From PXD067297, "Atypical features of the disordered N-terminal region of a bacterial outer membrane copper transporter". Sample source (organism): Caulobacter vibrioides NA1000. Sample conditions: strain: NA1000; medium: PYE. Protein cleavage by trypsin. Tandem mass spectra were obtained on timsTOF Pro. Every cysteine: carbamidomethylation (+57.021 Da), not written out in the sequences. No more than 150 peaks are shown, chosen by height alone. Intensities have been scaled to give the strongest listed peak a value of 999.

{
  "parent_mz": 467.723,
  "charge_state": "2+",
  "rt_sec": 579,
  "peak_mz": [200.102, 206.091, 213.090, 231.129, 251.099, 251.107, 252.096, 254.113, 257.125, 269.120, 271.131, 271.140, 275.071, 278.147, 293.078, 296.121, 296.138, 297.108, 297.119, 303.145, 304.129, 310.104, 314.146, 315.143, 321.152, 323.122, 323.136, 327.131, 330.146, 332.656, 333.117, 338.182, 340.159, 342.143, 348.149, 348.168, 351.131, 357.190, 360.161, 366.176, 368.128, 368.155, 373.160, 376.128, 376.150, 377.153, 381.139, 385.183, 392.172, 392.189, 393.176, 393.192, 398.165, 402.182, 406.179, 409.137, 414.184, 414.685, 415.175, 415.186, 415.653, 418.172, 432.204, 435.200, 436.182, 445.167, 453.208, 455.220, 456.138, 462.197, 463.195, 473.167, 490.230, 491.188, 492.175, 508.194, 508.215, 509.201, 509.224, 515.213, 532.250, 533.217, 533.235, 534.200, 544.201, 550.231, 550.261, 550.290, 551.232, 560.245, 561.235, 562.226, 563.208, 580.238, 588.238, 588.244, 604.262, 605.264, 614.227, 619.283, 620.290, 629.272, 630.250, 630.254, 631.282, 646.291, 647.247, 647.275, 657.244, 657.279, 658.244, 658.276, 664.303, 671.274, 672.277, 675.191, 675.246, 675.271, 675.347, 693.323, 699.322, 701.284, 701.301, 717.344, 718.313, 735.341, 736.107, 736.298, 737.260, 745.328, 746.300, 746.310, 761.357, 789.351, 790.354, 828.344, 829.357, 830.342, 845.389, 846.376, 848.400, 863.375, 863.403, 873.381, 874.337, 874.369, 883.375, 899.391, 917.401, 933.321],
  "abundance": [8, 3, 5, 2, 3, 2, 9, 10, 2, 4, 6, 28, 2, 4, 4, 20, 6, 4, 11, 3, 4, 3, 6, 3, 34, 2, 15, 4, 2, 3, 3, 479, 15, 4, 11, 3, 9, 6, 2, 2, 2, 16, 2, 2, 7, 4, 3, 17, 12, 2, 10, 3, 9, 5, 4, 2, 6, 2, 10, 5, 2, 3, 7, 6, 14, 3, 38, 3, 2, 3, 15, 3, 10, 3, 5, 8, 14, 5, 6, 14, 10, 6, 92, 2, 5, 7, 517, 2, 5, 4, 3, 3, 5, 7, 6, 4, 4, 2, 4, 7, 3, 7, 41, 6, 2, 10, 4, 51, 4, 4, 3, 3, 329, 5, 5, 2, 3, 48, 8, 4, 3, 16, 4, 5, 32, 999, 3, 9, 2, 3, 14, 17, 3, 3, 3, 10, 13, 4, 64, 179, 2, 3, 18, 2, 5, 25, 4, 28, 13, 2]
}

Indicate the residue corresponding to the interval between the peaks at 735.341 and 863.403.
Subtraction gives 128.062, which matches the residue mass of glutamine (Q) (128.059).

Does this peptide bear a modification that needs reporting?
No modifications to list.

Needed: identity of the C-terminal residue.
R = arginine.

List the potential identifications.
AQANPDYR
Est. probability: 99%

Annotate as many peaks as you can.
338.182 y2, 453.208 y3, 550.261 y4, 664.303 y5, 332.656 y5(2+), 735.341 y6, 863.403 y7, 432.204 y7(2+), 200.102 b2, 271.140 b3, 385.183 b4, 321.152 y2-17, 435.200 y3-18, 436.182 y3-17, 532.250 y4-18, 533.235 y4-17, 646.291 y5-18, 647.275 y5-17, 718.313 y6-17, 845.389 y7-18, 846.376 y7-17, 254.113 b3-17, 368.155 b4-17, 580.238 b6-17, 357.190 a4, 314.146 QAN internal, 327.131 NPD internal, 376.150 PDY internal, 398.165 ANPD internal

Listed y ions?
y2, y3, y4, y5, y6 and y7.

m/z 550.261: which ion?
m/z: 550.261 | Ion: y4 | Description: the last 4 residues (PDYR), charge 1+